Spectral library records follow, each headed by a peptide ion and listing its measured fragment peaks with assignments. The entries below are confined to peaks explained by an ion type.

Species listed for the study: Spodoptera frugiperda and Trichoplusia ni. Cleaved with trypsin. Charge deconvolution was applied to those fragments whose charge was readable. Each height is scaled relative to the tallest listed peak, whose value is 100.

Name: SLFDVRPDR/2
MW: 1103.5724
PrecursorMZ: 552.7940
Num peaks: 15
120.081 2 Imm-F
173.129 6 a2+
175.119 6 y1+
201.124 2 b2+
387.200 3 y3+
444.220 1 y7-NH3++
468.255 2 int(DVRP)
625.342 2 y5-NH3+
642.368 24 y5+
740.369 3 y6-NH3+
757.397 1 y6+
887.438 6 y7-NH3+
904.468 2 y7+
930.469 8 b8+
1104.580 100 precursor+
Estimated probability: 99%

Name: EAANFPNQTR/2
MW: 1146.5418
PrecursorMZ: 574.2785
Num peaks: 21
120.081 1 Imm-F
143.082 1 int(AA)
173.092 6 a2+
175.119 7 y1+
183.076 3 b2-H2O+
186.087 10 int(AN)
201.088 9 b2+
254.114 2 b3-H2O+
276.167 2 y2+
308.164 7 y5++
340.162 5 int(PNQ)
368.158 7 b4-H2O+
369.144 2 b4-NH3+
381.698 2 y6++
515.226 5 b5-H2O+
518.269 6 y4+
598.295 6 y5-NH3+
615.322 100 y5+
762.389 25 y6+
876.430 18 y7+
947.464 14 y8+
Estimated probability: 99%

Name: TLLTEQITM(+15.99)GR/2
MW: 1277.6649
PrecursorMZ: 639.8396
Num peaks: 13
187.145 100 a2+
215.139 77 b2+
328.224 11 b3+
480.228 31 y4+
529.310 7 y5-CH4SO+
593.305 25 y5+
657.369 10 y6-CH4SO+
721.366 43 y6+
850.410 44 y7+
887.461 71 y8-CH4SO+
951.458 64 y8+
1000.537 38 y9-CH4SO+
1064.543 49 y9+
Estimated probability: 99%

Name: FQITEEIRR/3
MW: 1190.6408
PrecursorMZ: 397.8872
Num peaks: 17
120.081 100 Imm-F
175.120 17 y1+
222.656 9 y3++
259.110 7 b2-NH3+
276.134 8 b2+
513.789 6 y8-H2O++
556.323 8 y4-NH3+
573.348 9 y4+
685.367 10 y5-NH3+
702.391 12 y5+
785.422 11 y6-H2O+
786.414 15 y6-NH3+
803.440 52 y6+
916.523 85 y7+
1026.571 6 y8-H2O+
1027.554 80 y8-NH3+
1044.579 31 y8+
Estimated probability: 99%

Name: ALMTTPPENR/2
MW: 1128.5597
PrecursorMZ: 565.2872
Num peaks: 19
157.134 16 a2+
175.119 2 y1+
185.129 19 b2+
215.084 2 int(MT-H2O)
233.095 2 int(MT)
288.177 3 a3+
289.161 7 y2+
348.177 6 y6-H2O++
399.206 2 b4-H2O+
417.218 2 b4+
464.222 1 y8-H2O++
500.253 6 b5-H2O+
515.258 7 y4+
595.286 5 y5-NH3+
612.311 100 y5+
713.357 24 y6+
814.407 46 y7+
927.430 2 y8-H2O+
945.446 31 y8+
Estimated probability: 99%